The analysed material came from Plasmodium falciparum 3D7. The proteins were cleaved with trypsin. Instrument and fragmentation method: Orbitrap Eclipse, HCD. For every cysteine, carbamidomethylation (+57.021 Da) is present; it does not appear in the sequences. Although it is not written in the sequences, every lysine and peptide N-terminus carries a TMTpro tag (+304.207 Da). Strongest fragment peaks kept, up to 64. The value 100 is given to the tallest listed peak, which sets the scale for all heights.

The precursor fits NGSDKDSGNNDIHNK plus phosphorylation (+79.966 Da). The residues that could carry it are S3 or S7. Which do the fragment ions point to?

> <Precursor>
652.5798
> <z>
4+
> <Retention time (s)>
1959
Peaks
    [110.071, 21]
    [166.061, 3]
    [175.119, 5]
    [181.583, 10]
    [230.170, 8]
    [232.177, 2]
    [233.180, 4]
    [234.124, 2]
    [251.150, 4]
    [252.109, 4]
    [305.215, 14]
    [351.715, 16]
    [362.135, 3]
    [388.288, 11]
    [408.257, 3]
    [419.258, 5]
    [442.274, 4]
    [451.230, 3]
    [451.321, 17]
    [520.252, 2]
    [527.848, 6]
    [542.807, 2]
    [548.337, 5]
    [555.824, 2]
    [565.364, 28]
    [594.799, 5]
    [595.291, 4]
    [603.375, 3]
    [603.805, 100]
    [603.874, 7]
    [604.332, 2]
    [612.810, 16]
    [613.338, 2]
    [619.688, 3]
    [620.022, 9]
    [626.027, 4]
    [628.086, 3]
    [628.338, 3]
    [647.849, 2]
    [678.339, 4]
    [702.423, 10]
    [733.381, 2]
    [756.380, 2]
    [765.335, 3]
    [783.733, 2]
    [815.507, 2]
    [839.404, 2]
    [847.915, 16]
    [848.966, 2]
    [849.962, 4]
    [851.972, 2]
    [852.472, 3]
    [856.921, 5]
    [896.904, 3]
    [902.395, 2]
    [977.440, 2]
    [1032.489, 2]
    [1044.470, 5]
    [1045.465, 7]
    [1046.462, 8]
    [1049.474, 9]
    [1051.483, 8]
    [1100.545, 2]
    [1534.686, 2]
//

When tested against b5++ at 555.824, b6++ at 613.338 and b4 at 678.339, the placement at S7 holds and the placement at S3 does not. Site = S7; peptide = NGSDKDS[+79.9663]GNNDIHNK.

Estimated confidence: confident, 99%
What each peak is: y2 at 565.364, immonium H at 110.071, y1 at 451.321, y3++ at 351.715, b11-H3PO4++ at 847.915, cleaved tag at 305.215, y3 at 702.423, y2-NH3 at 548.337, b1 at 419.258, b4 at 678.339, precursor-H3PO4++++ at 628.086, precursor-H3PO4++++ isotope at 628.338, y4++ at 408.257, b11++ at 896.904, b9-H3PO4++ at 733.381, b5++ at 555.824, b6++ at 613.338, b7-H3PO4++ at 647.849, y4 at 815.507, b6-H2O++ at 604.332